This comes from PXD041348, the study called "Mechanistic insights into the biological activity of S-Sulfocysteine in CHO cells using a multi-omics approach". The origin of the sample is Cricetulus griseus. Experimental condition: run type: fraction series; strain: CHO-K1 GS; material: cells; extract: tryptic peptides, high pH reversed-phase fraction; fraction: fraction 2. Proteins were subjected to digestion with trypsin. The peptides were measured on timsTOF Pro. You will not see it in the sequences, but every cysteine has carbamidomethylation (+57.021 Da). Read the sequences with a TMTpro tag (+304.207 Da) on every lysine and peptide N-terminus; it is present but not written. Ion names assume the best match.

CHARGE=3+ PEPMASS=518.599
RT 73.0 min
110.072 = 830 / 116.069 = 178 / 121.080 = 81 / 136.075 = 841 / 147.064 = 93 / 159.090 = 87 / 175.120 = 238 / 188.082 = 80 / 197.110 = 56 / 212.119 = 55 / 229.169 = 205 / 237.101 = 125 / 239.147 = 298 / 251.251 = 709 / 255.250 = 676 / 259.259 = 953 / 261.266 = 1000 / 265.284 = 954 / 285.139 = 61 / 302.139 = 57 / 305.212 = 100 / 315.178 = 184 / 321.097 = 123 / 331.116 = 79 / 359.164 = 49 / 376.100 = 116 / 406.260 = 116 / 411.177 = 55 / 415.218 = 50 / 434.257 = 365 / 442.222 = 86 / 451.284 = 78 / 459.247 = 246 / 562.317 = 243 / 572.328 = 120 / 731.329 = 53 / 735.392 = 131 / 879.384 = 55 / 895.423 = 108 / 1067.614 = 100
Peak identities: 175.12 -> y1 | 459.25 -> y3 | 572.33 -> y4 | 735.39 -> y5 | 895.42 -> y6 | 434.26 -> b1 | 562.32 -> b2 | 442.22 -> y3-NH3 | 406.26 -> a1 | 110.07 -> Imm-H | 136.08 -> Imm-Y | 305.21 -> tag ion
Candidate: EQPCYIFHR
Probability correct: 99%
Modifications: only the fixed ones
Chemical formula: C64[13C]7H105N17[15N]2O18S
Calculated monoisotopic mass: 1552.7781 Da
Matched intensity: 34%
Cleavages seen: 7 of 8
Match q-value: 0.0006
Neutral mass: 1552.775 Da